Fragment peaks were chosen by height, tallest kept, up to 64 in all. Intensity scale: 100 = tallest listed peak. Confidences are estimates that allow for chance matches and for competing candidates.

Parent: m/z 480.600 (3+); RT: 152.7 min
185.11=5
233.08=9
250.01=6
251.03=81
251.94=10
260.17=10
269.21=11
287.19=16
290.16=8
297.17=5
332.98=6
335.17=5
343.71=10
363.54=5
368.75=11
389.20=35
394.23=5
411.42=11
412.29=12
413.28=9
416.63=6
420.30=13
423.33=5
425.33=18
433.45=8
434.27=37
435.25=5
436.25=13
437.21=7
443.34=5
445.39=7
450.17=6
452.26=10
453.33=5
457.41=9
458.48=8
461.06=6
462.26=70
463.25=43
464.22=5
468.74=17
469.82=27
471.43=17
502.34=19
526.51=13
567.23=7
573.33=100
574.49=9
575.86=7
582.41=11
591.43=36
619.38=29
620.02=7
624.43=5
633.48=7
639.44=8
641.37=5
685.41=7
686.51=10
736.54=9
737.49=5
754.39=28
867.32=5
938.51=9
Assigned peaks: 290.16 [y2 +DR]; 389.20 [y3 +V]; 502.34 [y4 +L]; 573.33 [y5 +A]; 287.19 [y5^2]; 686.51 [y6 +I]; 343.71 [y6^2]; 457.41 [y8^2 +NL]; 619.38 [y11^2 +PNL]; 641.37 [b6]; 754.39 [b7 +L]; 867.32 [b8 +I]; 434.27 [b8^2]; 938.51 [b9 +A]; 469.82 [b9^2]; 526.51 [b10^2 +L]; 575.86 [b11^2 +V]; 633.48 [b12^2 +D]; 185.11 [b2-18]; 368.75 [b7-18^2]; 425.33 [b8-18^2]; 574.49 [y5 isotope]
Top candidate: DSPNLNLIALVDR [99%]
Calculated mass: 1438.7780 Da | Explained intensity: 44% | Cleavages seen: 9 of 12 | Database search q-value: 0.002 | Measured neutral mass: 1438.778 Da | Order not fixed by the main ion series: D1-S2, P3-L5

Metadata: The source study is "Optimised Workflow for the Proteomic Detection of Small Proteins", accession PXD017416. Recorded for this sample: organism: Bacillus subtilis; strain: 168 trp+; material: cells; extract: Arg-C digest; method: LTQ Orbitrap Elite, CID. Fragmentation | CID. Fragment tolerance: 0.5 m/z.